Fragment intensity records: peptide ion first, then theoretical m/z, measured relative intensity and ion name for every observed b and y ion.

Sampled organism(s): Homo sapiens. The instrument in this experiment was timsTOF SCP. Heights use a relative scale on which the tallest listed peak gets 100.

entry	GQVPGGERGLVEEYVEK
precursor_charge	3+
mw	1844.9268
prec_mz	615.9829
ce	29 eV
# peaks
productMz = 382.21, i = 25, annotation = b4
productMz = 732.87, i = 34, annotation = y13^2
productMz = 781.40, i = 100, annotation = b8
productMz = 781.40, i = 31, annotation = y14^2
productMz = 796.37, i = 26, annotation = y6
productMz = 838.42, i = 19, annotation = b9
END

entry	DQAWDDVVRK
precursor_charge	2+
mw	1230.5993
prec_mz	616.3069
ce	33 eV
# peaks
productMz = 315.13, i = 95, annotation = b3
productMz = 402.28, i = 43, annotation = y3
productMz = 616.38, i = 66, annotation = y5
productMz = 731.40, i = 100, annotation = y6
productMz = 917.48, i = 78, annotation = y7
productMz = 988.52, i = 61, annotation = y8
productMz = 1085.50, i = 62, annotation = b9
END

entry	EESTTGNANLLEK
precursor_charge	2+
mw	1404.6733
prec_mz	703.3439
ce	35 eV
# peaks
productMz = 259.09, i = 45, annotation = b2
productMz = 346.12, i = 47, annotation = b3
productMz = 389.24, i = 74, annotation = y3
productMz = 502.32, i = 56, annotation = y4
productMz = 616.37, i = 93, annotation = y5
productMz = 687.40, i = 44, annotation = y6
productMz = 719.28, i = 53, annotation = b7
productMz = 801.45, i = 51, annotation = y7
productMz = 858.47, i = 100, annotation = y8
productMz = 959.52, i = 25, annotation = y9
productMz = 1060.56, i = 48, annotation = y10
productMz = 1147.60, i = 38, annotation = y11
END

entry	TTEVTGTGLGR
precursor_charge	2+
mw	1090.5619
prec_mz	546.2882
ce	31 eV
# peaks
productMz = 332.15, i = 88, annotation = b3
productMz = 402.25, i = 82, annotation = y4
productMz = 503.29, i = 45, annotation = y5
productMz = 560.32, i = 100, annotation = y6
productMz = 589.28, i = 51, annotation = b6
productMz = 661.36, i = 52, annotation = y7
productMz = 760.43, i = 49, annotation = y8
productMz = 889.47, i = 52, annotation = y9
END

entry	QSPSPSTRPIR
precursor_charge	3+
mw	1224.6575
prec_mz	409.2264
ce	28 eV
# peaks
productMz = 365.22, i = 85, annotation = y6^2
productMz = 385.26, i = 100, annotation = y3
productMz = 413.75, i = 85, annotation = y7^2
productMz = 457.26, i = 54, annotation = y8^2
productMz = 505.79, i = 90, annotation = y9^2
productMz = 549.31, i = 92, annotation = y10^2
productMz = 826.49, i = 35, annotation = y7
productMz = 913.52, i = 60, annotation = y8
END

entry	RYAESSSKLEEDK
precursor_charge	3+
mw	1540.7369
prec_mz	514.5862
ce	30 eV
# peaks
productMz = 262.14, i = 48, annotation = y2
productMz = 347.66, i = 38, annotation = b6^2
productMz = 391.18, i = 100, annotation = b7^2
productMz = 391.18, i = 33, annotation = y3
productMz = 391.21, i = 22, annotation = b3
productMz = 520.22, i = 29, annotation = y4
productMz = 520.25, i = 23, annotation = b4
productMz = 576.29, i = 46, annotation = b10^2
productMz = 607.28, i = 26, annotation = b5
productMz = 611.79, i = 36, annotation = y11^2
productMz = 633.31, i = 31, annotation = y5
productMz = 694.32, i = 26, annotation = b6
productMz = 698.32, i = 40, annotation = b12^2
productMz = 761.40, i = 23, annotation = y6
productMz = 781.35, i = 30, annotation = b7
productMz = 935.47, i = 24, annotation = y8
END

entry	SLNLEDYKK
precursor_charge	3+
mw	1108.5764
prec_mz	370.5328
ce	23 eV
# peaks
productMz = 438.27, i = 90, annotation = y3
productMz = 482.24, i = 100, annotation = b8^2
productMz = 553.30, i = 63, annotation = y4
productMz = 682.34, i = 94, annotation = y5
productMz = 795.42, i = 69, annotation = y6
productMz = 909.47, i = 94, annotation = y7
END